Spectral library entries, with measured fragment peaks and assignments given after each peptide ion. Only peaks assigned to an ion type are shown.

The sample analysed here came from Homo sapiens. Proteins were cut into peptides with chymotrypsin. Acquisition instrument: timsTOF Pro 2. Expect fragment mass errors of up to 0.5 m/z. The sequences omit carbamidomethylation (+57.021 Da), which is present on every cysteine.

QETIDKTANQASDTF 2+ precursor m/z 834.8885
1) '342.2','17' "b3-17"
2) '451.2','14' "y4-18"
3) '469.2','26' "y4"
4) '472.3','41' "b4"
5) '540.3','25' "y5"
6) '587.3','17' "b5"
7) '701.8','46' "b13^2"
8) '752.4','85' "b14^2"
9) '782.3','40' "y7"
10) '825.9','100' "precursor-18^2"
11) '869.4','14' "b8-18"
12) '887.4','18' "b8"
13) '984.5','16' "b9-17"
14) '1001.5','19' "b9"
Est. probability: 99%

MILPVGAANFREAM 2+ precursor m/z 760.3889
1) '217.2','3' "a2"
2) '245.2','7' "b2"
3) '358.2','8' "b3"
4) '455.3','5' "b4"
5) '554.4','4' "b5"
6) '581.8','100' "y11^2"
7) '638.3','39' "y12^2"
8) '838.4','15' "y7"
9) '909.4','4' "y8"
10) '966.4','28' "y9"
11) '967.4','4' "y9+i"
12) '1162.5','30' "y11"
13) '1163.5','21' "y11+i"
Est. probability: 99%

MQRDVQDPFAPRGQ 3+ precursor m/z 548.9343
1) '379.7','14' "b6^2"
2) '386.7','54' "y7^2"
3) '416.2','8' "b3"
4) '437.2','47' "b7^2"
5) '457.3','81' "y4"
6) '458.3','20' "y4+i"
7) '485.8','18' "b8^2"
8) '528.3','86' "y5"
9) '529.3','19' "y5+i"
10) '531.3','14' "b4"
11) '594.8','10' "b10^2"
12) '602.3','21' "a5"
13) '630.3','33' "b5"
14) '631.3','14' "b5+i"
15) '675.4','88' "y6"
16) '676.4','31' "y6+i"
17) '693.4','8' "y12^2"
18) '758.4','43' "b6"
19) '759.4','14' "b6+i"
20) '772.4','99' "y7"
21) '773.4','46' "y7+i"
22) '873.4','100' "b7"
23) '874.4','37' "b7+i"
24) '887.4','26' "y8"
Est. probability: 99%

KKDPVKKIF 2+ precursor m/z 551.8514
1) '257.2','15' "b2"
2) '279.2','12' "y2"
3) '372.3','57' "b3"
4) '412.8','31' "b7^2"
5) '469.3','97' "b4 or b8^2"
6) '487.8','39' "y8^2"
7) '542.9','25' "precursor-18^2"
8) '568.4','37' "b5"
9) '679.4','11' "b6-17"
10) '696.5','30' "b6"
11) '697.4','18' "b6+i"
12) '731.5','100' "y6"
13) '732.5','42' "y6+i"
14) '824.5','44' "b7"
15) '825.5','16' "b7+i"
16) '846.5','64' "y7"
17) '847.5','31' "y7+i"
18) '974.6','23' "y8"
Est. probability: 99%

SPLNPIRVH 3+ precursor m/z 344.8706
1) '311.2','9' "y5^2"
2) '368.2','5' "y6^2"
3) '411.3','24' "y3"
4) '524.4','19' "y4"
5) '604.4','9' "b6-18 or y5-17"
6) '621.4','100' "y5"
7) '735.4','27' "y6"
8) '736.4','14' "y6+i"
9) '848.5','4' "y7"
Est. probability: 99%